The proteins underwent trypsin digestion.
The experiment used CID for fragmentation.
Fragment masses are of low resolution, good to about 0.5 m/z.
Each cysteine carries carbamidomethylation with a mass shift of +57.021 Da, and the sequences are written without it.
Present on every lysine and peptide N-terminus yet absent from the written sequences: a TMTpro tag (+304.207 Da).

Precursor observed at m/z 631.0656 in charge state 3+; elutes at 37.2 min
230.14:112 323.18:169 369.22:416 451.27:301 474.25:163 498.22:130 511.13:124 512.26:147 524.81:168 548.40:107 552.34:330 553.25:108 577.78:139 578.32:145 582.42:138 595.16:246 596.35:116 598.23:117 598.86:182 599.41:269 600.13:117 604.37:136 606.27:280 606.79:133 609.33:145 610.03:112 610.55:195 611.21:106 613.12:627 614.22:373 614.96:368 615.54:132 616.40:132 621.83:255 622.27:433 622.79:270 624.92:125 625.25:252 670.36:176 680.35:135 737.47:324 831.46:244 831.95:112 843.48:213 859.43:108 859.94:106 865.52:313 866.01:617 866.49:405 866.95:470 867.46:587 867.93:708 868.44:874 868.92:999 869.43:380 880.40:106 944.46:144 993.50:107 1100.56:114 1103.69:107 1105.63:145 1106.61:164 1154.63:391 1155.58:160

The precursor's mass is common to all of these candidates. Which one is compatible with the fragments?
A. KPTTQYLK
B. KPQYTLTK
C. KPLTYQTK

C, which is KPLTYQTK. Matched fragment ions of the b and y series: 6 for A, 8 for B and 13 for C.

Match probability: 99%
Matched peaks: 369.22 -> b1++, 1154.63 -> y7, 552.34 -> y2, 737.47 -> b1, 451.27 -> y1, 606.27 -> b5++, 625.25 -> p-H2O+++, 843.48 -> y4, 670.36 -> b6++, 524.81 -> b4++, 474.25 -> b3++, 1155.58 -> y7 M+1, 578.32 -> y7++, 944.46 -> y5, 680.35 -> y3, 553.25 -> y2 M+1